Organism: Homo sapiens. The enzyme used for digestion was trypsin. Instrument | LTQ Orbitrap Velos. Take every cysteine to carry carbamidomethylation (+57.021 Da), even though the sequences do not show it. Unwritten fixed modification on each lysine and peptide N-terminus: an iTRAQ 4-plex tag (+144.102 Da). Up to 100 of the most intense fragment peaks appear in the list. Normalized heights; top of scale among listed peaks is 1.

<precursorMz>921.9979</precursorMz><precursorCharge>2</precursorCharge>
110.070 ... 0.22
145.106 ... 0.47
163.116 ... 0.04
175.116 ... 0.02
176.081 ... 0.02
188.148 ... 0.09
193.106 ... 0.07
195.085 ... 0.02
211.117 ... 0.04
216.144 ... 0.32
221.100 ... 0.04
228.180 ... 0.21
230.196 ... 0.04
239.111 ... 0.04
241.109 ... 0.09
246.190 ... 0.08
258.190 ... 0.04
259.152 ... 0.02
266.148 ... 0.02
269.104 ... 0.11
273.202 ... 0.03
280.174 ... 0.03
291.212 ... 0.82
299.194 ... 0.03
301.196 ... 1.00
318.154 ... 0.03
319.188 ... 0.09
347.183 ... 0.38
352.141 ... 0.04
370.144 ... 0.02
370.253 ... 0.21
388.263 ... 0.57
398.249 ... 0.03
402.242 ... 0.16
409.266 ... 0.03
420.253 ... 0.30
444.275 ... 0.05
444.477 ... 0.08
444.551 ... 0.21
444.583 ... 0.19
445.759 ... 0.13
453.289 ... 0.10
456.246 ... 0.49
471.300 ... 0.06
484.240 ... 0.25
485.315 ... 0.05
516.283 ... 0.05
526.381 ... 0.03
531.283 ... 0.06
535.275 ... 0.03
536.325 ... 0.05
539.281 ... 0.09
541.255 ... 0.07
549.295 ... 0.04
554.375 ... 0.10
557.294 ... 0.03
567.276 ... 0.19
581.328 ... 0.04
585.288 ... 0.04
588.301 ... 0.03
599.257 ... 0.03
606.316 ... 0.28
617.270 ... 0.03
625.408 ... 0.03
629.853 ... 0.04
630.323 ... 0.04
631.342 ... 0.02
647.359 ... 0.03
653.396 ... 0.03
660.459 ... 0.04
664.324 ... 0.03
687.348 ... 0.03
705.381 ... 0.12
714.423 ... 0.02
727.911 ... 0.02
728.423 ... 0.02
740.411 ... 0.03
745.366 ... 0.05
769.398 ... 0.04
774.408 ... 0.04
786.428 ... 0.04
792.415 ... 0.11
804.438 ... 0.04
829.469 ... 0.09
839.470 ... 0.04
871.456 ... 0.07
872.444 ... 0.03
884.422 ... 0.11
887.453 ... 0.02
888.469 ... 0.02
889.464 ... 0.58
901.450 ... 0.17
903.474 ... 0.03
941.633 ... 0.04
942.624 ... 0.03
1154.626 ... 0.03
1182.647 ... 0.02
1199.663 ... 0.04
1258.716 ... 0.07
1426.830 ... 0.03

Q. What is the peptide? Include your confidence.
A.
1) AMHTPKPSVGEEK (firm, 99%)

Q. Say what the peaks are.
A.
- 291.21: y1
- 420.25: y2
- 549.30: y3
- 606.32: y4
- 705.38: y5
- 792.42: y6
- 889.46: y7
- 581.33: y8^2+
- 1258.72: y9
- 629.85: y9^2+
- 216.14: b1
- 347.18: b2
- 484.24: b3
- 585.29: b4
- 273.20: y1-18
- 402.24: y2-18
- 531.28: y3-18
- 588.30: y4-18
- 774.41: y6-18
- 871.46: y7-18
- 872.44: y7-17
- 567.28: b4-18
- 664.32: b5-18
- 188.15: a1
- 319.19: a2
- 456.25: a3
- 557.29: a4
- 211.12: internal HT-28
- 221.10: internal HT-18
- 239.11: internal HT
- 241.11: internal MH-28
- 269.10: internal MH
- 352.14: internal MHT-18
- 370.14: internal MHT
- 370.25: internal PK
- 453.29: internal TPK-18
- 471.30: internal TPK
- 599.26: internal PSVGEE
- 653.40: internal PKPSV
- 110.07: Imm-H
- 145.11: whole tag

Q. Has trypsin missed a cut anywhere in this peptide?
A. There are none.

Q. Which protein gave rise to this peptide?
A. Proliferation marker protein Ki-67 (MKI67, P46013), residues 1295 to 1307.

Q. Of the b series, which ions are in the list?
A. b1, b2, b3 and b4.